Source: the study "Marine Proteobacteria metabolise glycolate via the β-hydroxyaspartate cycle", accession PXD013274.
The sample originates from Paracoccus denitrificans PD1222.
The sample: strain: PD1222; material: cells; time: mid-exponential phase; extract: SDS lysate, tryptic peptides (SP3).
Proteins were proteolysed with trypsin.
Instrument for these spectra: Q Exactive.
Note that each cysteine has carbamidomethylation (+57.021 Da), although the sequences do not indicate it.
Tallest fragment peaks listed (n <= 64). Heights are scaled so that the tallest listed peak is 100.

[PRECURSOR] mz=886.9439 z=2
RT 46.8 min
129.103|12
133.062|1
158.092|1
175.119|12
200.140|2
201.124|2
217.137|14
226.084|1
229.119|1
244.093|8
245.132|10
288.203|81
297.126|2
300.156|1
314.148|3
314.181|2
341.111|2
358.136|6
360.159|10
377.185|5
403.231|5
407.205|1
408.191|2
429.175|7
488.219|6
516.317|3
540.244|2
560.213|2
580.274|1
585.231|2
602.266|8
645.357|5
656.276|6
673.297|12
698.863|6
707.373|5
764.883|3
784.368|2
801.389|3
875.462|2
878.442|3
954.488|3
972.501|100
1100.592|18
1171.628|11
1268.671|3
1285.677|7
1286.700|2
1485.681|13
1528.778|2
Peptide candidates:
1) MLDQNAKPTEEIDLR: firm
Modifications: none
Elemental formula: C74H125N21O27S
Error: -2.4 ppm
Share of listed intensity explained: 90%
Bond coverage: 11 of 14
Protein match: Cobaltochelatase subunit CobS (Pden_2189, A1B437)
Precursor neutral mass: 1771.873 Da
Order not fixed by the main ion series: M1-L2, P8-E10
Labelled peaks: 158.092: y1-17, 175.119: y1, 200.140: internal AK, 201.124: internal LD-28, 217.137: a2, 229.119: internal LD, 244.093: internal DQ, 245.132: b2, 288.203: y2, 314.148: internal QNA, 314.181: internal NAK, 358.136: internal DQN, 360.159: b3, 403.231: y3, 429.175: internal DQNA, 488.219: b4, 516.317: y4, 585.231: b5-17, 602.266: b5, 645.357: y5, 656.276: b6-17, 673.297: b6, 698.863: y12-17(2+), 707.373: y12(2+), 764.883: y13(2+), 784.368: b7-17, 801.389: b7, 878.442: parent-17(2+), 954.488: y8-18, 972.501: y8, 1100.592: y9, 1171.628: y10, 1285.677: y11, 1485.681: b13, 1528.778: y13